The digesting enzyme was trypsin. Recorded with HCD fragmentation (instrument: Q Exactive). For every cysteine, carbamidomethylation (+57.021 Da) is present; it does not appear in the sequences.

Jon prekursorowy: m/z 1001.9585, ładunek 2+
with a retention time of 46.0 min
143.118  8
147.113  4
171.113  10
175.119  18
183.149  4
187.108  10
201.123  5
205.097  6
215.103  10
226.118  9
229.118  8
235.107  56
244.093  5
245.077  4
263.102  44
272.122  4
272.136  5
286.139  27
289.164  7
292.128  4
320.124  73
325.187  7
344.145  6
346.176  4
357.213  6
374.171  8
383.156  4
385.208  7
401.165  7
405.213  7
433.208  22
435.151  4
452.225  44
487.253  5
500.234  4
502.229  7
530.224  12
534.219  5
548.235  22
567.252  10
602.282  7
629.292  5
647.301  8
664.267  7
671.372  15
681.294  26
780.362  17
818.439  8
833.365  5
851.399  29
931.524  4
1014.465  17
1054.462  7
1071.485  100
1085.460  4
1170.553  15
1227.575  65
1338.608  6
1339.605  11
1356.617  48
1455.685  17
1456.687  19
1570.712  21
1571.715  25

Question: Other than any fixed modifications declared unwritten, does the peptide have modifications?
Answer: No.

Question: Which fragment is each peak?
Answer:
y1 +R 175.119
y2 +N 289.164
y3 +Y 452.225
y4 +D 567.252
y5 +N 681.294
y6 +V 780.362
y7 +A 851.399
y8 +Y 1014.465
y9 +G 1071.485
y10 +V 1170.553
y11 +G 1227.575
y12 +E 1356.617
y13 +V 1455.685
y14 +D 1570.712
b2 +DF 263.102
b3 +G 320.124
b4 +L 433.208
b5 +D 548.235
b6 +V 647.301
b8 +EG 833.365
y2-NH3 272.136
y5-NH3 664.267
y9-NH3 1054.462
y12-H2O 1338.608
b5-H2O 530.224
b6-H2O 629.292
a2 235.107
a3 292.128
a4 405.213
int(GL-CO) 143.118
int(GL) 171.113
int(DV-CO) 187.108
int(LD-CO) 201.123
int(FG) 205.097
int(DV) 215.103
int(LD) 229.118
int(GLD) 286.139
int(DVE) 344.145
int(GLDV) 385.208
int(DVEG) 401.165
y12-H2O iso1 1339.605
y13 iso1 1456.687
y14 iso1 1571.715

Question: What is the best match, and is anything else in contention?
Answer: {"DFGLDVEGVGYAVNDYNR": "99%"}

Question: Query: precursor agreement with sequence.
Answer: The deviation from the calculated m/z of 1001.9607 is -2.2 ppm.